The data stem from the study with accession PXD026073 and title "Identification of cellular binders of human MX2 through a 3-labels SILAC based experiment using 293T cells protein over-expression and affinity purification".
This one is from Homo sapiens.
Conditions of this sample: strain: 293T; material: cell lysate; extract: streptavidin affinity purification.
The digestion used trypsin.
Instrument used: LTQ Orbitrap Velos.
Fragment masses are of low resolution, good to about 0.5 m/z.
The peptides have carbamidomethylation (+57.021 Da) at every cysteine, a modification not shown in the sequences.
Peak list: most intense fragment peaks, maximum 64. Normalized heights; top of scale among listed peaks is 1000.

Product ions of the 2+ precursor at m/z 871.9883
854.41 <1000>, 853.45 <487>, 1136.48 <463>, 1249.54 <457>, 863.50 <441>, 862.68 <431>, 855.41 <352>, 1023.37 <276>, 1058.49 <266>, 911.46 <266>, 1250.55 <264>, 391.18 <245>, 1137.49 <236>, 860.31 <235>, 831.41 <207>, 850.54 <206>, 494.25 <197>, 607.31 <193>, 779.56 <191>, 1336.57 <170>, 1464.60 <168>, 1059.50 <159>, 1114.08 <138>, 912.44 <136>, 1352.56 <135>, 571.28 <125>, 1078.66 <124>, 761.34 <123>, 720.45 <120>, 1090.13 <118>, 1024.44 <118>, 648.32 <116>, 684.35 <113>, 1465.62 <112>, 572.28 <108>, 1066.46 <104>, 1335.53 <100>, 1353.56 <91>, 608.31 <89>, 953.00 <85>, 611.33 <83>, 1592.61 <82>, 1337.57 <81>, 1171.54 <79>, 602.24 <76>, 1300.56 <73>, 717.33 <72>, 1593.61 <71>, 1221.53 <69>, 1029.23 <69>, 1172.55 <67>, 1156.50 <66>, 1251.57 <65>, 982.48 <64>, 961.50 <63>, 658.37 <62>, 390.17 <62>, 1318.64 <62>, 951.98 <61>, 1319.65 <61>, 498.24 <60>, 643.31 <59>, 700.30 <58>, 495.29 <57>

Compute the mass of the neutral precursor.
1741.962 Da, obtained as 2 × (m/z − 1.00728).

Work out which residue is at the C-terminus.
Lysine, written K.

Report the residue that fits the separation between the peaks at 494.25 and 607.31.
Gap: 113.06 | Match: leucine or isoleucine (L/I) | Residue mass: 113.08

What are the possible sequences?
R(+6.02)LDQELDFILSQQK(+4.03)
Certainty: 0.99

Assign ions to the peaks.
390.17 y3-NH3
391.18 b3
494.25 y4
495.29 y4 13C
607.31 y5
608.31 y5 13C
648.32 b5
720.45 y6
761.34 b6
862.68 parent-H2O(2+)
982.48 y8
1023.37 b8
1024.44 b8 13C
1136.48 b9
1137.49 b9 13C
1221.53 a10
1249.54 b10
1250.55 b10 13C
1318.64 b11-H2O
1335.53 y11-NH3
1336.57 b11
1337.57 b11 13C
1352.56 y11
1353.56 y11 13C
1464.60 b12
1465.62 b12 13C
1592.61 b13
1593.61 b13 13C

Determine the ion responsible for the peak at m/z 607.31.
m/z 607.31 is assigned as y5, that is, the last 5 residues (LSQQK), charge 1+.

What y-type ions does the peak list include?
y4, y5, y6, y8 and y11.

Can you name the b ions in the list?
b3, b5, b6, b8, b9, b10, b11, b12 and b13.